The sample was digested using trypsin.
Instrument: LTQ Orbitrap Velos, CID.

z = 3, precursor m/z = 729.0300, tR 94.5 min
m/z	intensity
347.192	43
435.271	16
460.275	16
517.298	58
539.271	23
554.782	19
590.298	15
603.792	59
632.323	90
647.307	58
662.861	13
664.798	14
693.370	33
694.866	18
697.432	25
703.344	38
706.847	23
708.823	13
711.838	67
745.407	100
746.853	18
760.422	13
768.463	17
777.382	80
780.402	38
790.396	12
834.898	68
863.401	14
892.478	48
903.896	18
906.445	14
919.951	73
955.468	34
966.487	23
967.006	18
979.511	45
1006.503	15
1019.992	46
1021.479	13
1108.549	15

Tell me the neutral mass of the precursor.
2184.068 Da, i.e. (m/z − 1.00728) × 3.

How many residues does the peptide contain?
A total of 19 residues.

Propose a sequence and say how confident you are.
1) FREFISPEAQ[+0.9840]SFLDGLAEK [firm]

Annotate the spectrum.
  745.407 y7
  632.323 y6
  777.382 b13 2+
  919.951 b16 2+
  834.898 b14 2+
  711.838 b12-H2O 2+
  603.792 b10 2+
  647.307 b11 2+
  517.298 y5
  892.478 y8
  1019.992 b18 2+
  979.511 y9
  347.192 y3
  780.402 b6
  703.344 y13 2+
  955.468 b17 2+
  693.370 b5
  539.271 b9 2+
  554.782 y10 2+
  460.275 y4
  590.298 y11 2+
  1108.549 y10
  1006.503 b8
  863.401 b15 2+

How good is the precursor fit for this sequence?
theoretical_mz=729.0319; error=-2.6 ppm.

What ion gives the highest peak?
At m/z 745.407: y7, corresponding to the last 7 residues (LDGLAEK), charge 1+.